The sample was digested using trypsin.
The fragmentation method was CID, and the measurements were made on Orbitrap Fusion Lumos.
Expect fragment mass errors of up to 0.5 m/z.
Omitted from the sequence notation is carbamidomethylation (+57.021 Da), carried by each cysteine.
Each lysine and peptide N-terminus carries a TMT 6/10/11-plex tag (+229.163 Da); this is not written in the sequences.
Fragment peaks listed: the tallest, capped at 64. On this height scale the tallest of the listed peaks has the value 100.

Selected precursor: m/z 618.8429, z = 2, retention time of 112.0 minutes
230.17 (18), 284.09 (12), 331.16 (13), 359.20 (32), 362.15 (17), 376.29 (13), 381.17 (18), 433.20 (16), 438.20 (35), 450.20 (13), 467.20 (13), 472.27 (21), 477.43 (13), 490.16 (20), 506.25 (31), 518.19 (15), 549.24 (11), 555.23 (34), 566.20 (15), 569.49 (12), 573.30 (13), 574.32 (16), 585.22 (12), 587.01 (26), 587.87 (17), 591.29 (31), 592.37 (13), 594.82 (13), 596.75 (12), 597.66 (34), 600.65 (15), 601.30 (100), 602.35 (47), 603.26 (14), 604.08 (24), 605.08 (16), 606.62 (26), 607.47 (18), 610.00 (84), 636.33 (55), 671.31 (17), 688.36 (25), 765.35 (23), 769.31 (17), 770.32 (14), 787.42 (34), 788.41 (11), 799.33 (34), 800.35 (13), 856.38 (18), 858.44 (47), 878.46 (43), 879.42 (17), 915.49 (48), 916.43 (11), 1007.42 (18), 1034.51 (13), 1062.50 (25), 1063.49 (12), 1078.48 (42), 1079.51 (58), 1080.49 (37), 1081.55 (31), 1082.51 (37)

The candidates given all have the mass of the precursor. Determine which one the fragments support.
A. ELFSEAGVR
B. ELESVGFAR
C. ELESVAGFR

Best fit: C
Matched fragment ions of the b and y series: 6 for A, 11 for B and 13 for C.

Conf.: 0.99
Matched peaks:
- a1, 331.16
- b1, 359.20
- y3-17, 362.15
- y4-17, 433.20
- y4, 450.20
- b2, 472.27
- y5, 549.24
- a3, 573.30
- b3, 601.30
- b3+i, 602.35
- p-18(2+), 610.00
- y6, 636.33
- b4, 688.36
- y7, 765.35
- b5, 787.42
- b5+i, 788.41
- b6, 858.44
- y8, 878.46
- y8+i, 879.42
- b7, 915.49
- b7+i, 916.43
- a8, 1034.51
- b8, 1062.50
- b8+i, 1063.49